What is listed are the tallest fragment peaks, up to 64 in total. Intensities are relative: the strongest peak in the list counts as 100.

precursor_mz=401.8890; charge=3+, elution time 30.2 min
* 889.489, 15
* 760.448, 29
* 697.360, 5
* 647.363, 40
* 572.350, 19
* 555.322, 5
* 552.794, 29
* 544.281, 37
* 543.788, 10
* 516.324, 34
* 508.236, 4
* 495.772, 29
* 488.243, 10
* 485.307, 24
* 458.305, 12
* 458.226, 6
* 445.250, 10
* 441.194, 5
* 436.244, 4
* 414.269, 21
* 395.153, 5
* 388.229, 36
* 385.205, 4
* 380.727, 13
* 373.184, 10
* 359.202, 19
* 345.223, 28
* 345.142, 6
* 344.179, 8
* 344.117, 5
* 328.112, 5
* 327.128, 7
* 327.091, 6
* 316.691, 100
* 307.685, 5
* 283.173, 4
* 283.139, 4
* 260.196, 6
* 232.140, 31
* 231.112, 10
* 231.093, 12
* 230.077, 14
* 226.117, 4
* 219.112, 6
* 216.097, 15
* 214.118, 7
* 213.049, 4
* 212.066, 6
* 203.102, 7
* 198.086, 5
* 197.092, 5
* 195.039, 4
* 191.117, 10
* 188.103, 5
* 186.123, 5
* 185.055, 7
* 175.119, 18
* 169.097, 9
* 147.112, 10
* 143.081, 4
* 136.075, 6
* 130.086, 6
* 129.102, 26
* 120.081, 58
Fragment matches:
y1	175.119
y4	388.229
y5	516.324
y6	647.363
y7	760.448
y7 2+	380.727
y8	889.489
y8 2+	445.250
y9 2+	495.772
y10 2+	552.794
b2	214.118
y8-H2O 2+	436.244
y10-H2O 2+	543.788
y10-NH3 2+	544.281
b2-NH3	197.092
a2	186.123
int(NTE-H2O)	327.128
int(TEL)	344.179
int(NTE)	345.142
int(NTEL)	458.226
Best match: VNTELMKAAAR
Assignment confidence: confident
PTMs: none
Molecular formula: C50H90N16O16S
Intensity explained: 38%
From protein: Tripeptidyl-peptidase 1 (TPP1, O14773)
Species: Homo sapiens

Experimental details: Organism: Homo sapiens. The protein sample was treated with trypsin for digestion. The fragmentation method was HCD.